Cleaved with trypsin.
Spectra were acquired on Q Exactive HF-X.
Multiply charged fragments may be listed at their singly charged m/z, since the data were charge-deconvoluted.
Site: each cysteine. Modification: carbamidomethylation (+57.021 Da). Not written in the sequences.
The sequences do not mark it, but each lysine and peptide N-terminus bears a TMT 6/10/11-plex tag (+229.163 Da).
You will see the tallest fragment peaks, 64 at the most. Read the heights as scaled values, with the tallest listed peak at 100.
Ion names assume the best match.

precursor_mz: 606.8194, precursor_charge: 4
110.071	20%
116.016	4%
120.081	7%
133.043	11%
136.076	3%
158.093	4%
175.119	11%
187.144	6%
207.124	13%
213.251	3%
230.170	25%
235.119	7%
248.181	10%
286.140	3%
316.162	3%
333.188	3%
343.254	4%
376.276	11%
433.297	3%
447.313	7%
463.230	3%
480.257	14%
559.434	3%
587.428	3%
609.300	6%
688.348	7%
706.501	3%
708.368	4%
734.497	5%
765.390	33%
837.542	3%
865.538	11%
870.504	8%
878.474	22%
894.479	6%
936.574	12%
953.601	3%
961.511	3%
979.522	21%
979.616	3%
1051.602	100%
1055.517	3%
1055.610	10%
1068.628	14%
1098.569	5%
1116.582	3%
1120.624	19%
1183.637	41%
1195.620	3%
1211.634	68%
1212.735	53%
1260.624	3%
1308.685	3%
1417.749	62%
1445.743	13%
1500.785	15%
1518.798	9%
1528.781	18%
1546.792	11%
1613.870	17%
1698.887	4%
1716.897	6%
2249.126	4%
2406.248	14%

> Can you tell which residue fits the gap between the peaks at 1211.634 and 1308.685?
A residue mass of 97.053, that of proline (P), matches the observed gap of 97.051.

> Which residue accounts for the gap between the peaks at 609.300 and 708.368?
A gap of 99.068 fits valine (V), residue mass 99.068.

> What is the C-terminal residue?
Arginine (R)

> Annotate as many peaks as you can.
1051.602 (b(5)), 1211.634 (b(6)), 1417.749 (a(8)), 1183.637 (a(6)), 765.390 (y(7)), 230.170 (tag ion), 878.474 (y(8)), 979.522 (y(9)), 110.071 (immonium H), 1528.781 (b(9)-H2O), 480.257 (y(4)), 1445.743 (b(8)), 207.124 (internal-PH-CO), 936.574 (b(4)), 133.043 (immonium C(cam)), 865.538 (b(3)), 1546.792 (b(9)), 175.119 (y(1)), 1518.798 (a(9)), 120.081 (immonium F), 235.119 (internal-PH), 609.300 (y(5)), 1716.897 (b(11)), 734.497 (b(2)), 1098.569 (y(10)-H2O), 158.093 (y(1)-NH3), 1698.887 (b(11)-H2O), 708.368 (y(6)), 587.428 (b(1)), 316.162 (y(3)-NH3), 1116.582 (y(10)), 961.511 (y(9)-H2O), 1195.620 (y(11)-H2O), 463.230 (y(4)-NH3), 706.501 (a(2)), 837.542 (a(3)), 286.140 (internal-GVE), 559.434 (a(1)), 333.188 (y(3)), 1308.685 (b(7))

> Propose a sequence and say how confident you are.
KFMADCPHTIGVEFGTR
Confidence: 0.99

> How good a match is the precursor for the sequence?
Compared with the calculated m/z (606.8197), the error amounts to -0.4 ppm.

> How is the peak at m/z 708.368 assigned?
Peak at m/z 708.368, assigned y(6): the last 6 residues (VEFGTR), charge 1+.

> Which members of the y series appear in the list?
y1, y3, y4, y5, y6, y7, y8, y9 and y10.